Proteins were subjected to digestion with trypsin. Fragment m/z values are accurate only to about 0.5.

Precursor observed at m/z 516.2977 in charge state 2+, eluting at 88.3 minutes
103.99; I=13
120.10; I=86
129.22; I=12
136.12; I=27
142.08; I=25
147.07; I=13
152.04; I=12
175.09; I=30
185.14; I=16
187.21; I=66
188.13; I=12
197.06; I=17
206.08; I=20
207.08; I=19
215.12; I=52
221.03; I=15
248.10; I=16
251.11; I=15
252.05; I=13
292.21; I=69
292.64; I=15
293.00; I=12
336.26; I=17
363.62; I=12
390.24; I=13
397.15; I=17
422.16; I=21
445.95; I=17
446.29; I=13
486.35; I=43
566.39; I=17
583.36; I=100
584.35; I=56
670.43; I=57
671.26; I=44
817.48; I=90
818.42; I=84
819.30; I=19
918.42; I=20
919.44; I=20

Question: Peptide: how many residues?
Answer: It contains 9 residues.

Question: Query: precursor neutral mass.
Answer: Subtract 1.00728 from the m/z and multiply the result by 2: 1030.581 Da.

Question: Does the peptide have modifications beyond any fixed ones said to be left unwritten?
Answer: None to report.

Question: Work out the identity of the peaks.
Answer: 175.09 (y1), 486.35 (y4), 583.36 (y5), 292.21 (y5++), 670.43 (y6), 817.48 (y7), 918.42 (y8), 215.12 (b2), 197.06 (b2-H2O), 187.21 (a2), 120.10 (imm. F)

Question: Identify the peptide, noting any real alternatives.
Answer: ITFSPPLTR
Conf.: almost certain, 99%

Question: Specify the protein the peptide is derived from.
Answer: L-amino-acid oxidase (Il4i1, O09046), residues 327 to 335.